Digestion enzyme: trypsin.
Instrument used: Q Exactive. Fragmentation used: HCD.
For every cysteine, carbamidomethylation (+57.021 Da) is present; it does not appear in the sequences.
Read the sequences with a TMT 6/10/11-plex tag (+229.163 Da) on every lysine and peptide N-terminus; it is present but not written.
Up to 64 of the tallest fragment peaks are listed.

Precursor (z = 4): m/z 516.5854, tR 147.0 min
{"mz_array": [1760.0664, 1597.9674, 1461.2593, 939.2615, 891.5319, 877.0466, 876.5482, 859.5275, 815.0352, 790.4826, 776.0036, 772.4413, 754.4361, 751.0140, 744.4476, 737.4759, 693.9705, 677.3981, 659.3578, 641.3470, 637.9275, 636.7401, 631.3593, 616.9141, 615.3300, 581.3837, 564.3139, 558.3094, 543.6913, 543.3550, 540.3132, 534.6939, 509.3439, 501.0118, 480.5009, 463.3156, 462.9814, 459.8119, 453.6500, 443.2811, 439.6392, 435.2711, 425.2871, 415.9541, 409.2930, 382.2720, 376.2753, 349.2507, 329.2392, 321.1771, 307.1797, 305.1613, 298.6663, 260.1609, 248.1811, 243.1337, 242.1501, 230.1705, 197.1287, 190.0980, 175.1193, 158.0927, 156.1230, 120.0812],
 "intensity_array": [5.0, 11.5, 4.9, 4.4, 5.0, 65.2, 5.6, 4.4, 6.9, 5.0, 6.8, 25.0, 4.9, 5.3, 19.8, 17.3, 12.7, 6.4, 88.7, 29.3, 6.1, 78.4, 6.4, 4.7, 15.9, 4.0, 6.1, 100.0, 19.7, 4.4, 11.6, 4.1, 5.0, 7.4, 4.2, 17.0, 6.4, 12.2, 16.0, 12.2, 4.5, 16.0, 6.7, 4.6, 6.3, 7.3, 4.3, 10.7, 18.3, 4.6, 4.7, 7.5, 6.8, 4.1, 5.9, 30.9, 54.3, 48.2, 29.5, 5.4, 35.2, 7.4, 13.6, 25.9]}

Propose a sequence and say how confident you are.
{"EKKVTILELFR": "99%"}

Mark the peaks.
mz,ion
120.0812,imm F
158.0927,y1-NH3
175.1193,y1
230.1705,whole tag
305.1613,y2-NH3
425.2871,b5(3+)
435.2711,y3
462.9814,b6(3+)
543.6913,b8(3+)
564.3139,y4
581.3837,b9(3+)
677.3981,y5
693.9705,b6(2+)
790.4826,y6
815.0352,b8(2+)
891.5319,y7

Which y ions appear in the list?
y1, y3, y4, y5, y6 and y7.

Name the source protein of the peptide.
Solute carrier family 2, facilitated glucose transporter member 1 (SLC2A1, P11166), residues 254 to 264.

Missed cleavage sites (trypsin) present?
Yes: after K2 and K3 (2 in all).